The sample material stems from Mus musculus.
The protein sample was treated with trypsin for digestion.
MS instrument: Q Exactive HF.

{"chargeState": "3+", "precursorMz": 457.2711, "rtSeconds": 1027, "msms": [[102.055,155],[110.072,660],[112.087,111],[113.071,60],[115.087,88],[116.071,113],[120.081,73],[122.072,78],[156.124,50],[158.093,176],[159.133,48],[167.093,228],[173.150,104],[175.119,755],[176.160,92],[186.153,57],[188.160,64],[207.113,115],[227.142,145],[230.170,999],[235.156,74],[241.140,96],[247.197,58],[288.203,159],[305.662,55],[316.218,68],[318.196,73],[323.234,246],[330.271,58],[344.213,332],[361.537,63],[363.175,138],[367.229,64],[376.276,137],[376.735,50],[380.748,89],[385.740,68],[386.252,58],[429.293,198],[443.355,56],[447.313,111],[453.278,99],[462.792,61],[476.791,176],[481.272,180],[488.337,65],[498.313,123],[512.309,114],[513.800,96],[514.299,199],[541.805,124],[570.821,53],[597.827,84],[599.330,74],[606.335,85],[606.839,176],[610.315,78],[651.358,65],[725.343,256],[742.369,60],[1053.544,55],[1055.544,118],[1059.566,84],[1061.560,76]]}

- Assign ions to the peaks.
  175.119 = y1+ +R; 288.203 = y2+ +I; 323.234 = y3++ +K[TMT6plex]; 380.748 = y4++ +D; 513.800 = y6++ +HE; 344.213 = b1+ +[TMT6plex]-N; 481.272 = b2+ +H; 241.140 = b2++; 610.315 = b3+ +E; 305.662 = b3++; 725.343 = b4+ +D; 363.175 = b4++; 541.805 = b5++ +K[TMT6plex]; 158.093 = y1-NH3+; 316.218 = a1+; 453.278 = a2+; 102.055 = imm E; 110.072 = imm H; 112.087 = imm R-NH3; 230.170 = tag ion

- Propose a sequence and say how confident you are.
  [TMT6plex]-NHEDK[TMT6plex]IR
Conf.: 0.99

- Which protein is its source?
  EH domain-containing protein 1 (Ehd1, Q9WVK4), residues 209 to 215.

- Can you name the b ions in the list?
  b1, b2, b3, b4 and b5.

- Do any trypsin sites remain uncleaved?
  1, namely after K5.